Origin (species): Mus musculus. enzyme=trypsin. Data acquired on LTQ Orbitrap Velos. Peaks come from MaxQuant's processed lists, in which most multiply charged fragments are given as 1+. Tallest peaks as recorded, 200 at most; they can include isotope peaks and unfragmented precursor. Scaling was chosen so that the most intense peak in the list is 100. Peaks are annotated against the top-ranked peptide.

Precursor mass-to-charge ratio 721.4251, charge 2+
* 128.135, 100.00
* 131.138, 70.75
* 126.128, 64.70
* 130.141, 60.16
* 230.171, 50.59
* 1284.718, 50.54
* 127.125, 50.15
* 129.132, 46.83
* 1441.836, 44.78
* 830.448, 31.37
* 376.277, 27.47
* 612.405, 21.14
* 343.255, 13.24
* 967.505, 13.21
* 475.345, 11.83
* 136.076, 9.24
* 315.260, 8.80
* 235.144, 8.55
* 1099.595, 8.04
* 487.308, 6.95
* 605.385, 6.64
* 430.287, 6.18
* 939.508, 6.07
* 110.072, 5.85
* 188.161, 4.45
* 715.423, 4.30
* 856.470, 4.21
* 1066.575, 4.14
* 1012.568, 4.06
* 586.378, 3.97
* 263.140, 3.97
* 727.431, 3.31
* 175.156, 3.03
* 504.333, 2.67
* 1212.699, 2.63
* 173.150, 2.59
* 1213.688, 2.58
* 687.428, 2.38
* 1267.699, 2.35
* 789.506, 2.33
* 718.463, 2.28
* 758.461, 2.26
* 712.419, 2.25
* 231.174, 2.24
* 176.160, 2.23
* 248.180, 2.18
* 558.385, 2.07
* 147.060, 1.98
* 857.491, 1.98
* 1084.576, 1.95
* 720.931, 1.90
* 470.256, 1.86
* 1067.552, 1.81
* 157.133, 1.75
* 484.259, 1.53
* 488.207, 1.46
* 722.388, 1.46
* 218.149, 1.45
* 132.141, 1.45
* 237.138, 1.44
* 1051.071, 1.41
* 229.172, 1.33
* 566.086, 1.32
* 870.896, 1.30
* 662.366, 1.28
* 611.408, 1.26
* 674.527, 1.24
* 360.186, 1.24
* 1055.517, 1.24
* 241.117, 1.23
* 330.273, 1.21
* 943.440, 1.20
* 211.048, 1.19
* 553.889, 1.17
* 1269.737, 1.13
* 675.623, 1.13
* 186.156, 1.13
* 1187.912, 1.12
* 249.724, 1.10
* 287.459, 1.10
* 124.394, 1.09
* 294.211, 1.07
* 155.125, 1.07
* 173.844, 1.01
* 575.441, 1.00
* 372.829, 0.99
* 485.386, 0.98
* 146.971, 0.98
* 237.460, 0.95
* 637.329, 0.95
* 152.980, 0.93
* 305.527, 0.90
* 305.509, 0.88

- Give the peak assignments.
  376.28 is y1; 475.35 is y2; 612.41 is y3; 727.43 is y4; 856.47 is y5; 1012.57 is y7; 1099.60 is y8; 343.26 is b1; 430.29 is b2; 487.31 is b3; 586.38 is b4; 715.42 is b5; 830.45 is b6; 967.51 is b7; 484.26 is b7^2; 1066.58 is b8; 315.26 is a1; 558.39 is a4; 687.43 is a5; 939.51 is a7; 712.42 is precursor-18^2; 1441.84 is precursor; 110.07 is Imm-H; 230.17 is whole tag; 126.13 is reporter; 127.13 is reporter; 128.14 is reporter; 129.13 is reporter; 130.14 is reporter; 131.14 is reporter; 132.14 is reporter iso1; 231.17 is whole tag iso1

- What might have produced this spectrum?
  {"(+229.16)-LSGVEDHVK(+229.16)": "99%"}